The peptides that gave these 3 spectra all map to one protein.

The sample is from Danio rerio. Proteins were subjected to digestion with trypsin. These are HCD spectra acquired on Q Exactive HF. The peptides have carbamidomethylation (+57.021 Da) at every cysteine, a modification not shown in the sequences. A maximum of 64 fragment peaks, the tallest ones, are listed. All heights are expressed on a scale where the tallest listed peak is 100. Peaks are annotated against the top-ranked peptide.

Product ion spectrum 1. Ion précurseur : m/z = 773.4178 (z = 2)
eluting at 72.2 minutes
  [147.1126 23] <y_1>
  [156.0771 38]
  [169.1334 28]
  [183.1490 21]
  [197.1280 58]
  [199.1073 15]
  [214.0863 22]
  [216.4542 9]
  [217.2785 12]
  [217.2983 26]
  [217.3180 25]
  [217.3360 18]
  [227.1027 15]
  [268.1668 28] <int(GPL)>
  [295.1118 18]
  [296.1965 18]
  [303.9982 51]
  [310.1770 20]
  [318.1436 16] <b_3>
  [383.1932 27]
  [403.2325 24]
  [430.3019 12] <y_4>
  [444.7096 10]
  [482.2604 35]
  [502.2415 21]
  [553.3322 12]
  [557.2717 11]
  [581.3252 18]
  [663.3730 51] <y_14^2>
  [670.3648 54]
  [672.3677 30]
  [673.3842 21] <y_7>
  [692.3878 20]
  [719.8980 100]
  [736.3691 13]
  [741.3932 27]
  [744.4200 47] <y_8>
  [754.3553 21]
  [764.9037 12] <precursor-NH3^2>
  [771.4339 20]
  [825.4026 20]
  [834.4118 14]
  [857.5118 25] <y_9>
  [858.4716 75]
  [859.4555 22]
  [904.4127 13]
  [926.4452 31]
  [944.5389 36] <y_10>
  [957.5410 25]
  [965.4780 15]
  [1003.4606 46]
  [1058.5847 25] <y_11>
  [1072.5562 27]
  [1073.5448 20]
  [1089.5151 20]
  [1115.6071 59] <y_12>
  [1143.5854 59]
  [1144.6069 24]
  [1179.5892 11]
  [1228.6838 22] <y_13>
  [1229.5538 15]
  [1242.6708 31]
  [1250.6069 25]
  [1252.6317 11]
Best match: YGPLGNSIAGGEALVK
Chance of being right: 0.99

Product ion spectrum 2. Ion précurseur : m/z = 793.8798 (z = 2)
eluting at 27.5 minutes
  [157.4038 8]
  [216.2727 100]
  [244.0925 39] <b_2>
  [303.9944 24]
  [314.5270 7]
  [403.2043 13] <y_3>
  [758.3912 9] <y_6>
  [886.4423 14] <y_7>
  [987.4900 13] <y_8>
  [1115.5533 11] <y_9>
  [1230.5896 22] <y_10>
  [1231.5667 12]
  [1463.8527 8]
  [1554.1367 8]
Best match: DQIDQTQNQLNNR
Chance of being right: 0.99

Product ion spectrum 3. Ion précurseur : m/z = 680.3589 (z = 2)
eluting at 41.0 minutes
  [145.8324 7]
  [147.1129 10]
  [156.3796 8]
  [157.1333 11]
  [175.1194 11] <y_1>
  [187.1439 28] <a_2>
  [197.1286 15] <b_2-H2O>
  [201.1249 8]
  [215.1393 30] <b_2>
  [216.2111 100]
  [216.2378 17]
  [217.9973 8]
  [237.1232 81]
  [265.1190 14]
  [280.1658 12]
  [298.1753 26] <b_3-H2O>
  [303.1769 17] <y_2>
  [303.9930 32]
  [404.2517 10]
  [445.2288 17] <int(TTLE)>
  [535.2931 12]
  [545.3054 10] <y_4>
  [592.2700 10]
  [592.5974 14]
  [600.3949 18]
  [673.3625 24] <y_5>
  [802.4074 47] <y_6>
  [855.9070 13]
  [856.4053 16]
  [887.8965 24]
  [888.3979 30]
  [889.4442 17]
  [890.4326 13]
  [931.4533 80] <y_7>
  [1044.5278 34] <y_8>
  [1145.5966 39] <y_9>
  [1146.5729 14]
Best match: LTTLEEQEIQR
Chance of being right: 0.99

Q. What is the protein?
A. Spectrin beta chain (sptbn2, A0AB32TRJ9).